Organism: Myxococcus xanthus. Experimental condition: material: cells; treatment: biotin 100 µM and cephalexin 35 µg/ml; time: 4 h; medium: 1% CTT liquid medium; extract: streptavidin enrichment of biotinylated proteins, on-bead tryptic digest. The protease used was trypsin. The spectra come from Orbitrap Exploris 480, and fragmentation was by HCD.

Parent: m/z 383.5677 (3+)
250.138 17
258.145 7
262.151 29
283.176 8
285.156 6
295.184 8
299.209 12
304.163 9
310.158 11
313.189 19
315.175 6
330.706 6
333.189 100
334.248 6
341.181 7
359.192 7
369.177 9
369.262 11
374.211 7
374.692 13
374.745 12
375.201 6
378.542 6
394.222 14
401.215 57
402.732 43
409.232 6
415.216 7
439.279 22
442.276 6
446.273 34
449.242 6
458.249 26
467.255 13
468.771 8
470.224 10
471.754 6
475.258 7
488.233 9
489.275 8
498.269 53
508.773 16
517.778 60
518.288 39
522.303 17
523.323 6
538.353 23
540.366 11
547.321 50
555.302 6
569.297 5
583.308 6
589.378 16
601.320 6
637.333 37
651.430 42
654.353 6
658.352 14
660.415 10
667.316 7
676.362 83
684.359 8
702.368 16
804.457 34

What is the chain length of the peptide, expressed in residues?
10 residues.

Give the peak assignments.
304.163 -> y2; 401.215 -> y3; 498.269 -> y4; 468.771 -> y8²⁺; 369.262 -> b3; 651.430 -> b6; 374.745 -> b7²⁺; 333.189 -> y6-H2O²⁺; 283.176 -> int. PGK; 439.279 -> int. RPGK

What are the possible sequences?
LVRPGKPPER
P(correct): 99%
Likely co-fragmented peptide: LTEKETLASR/3 at m/z 383.22, with 262.151 -> y2; 446.273 -> y4; 547.321 -> y5; 601.320 -> b5; 676.362 -> y6; 702.368 -> b6; 804.457 -> y7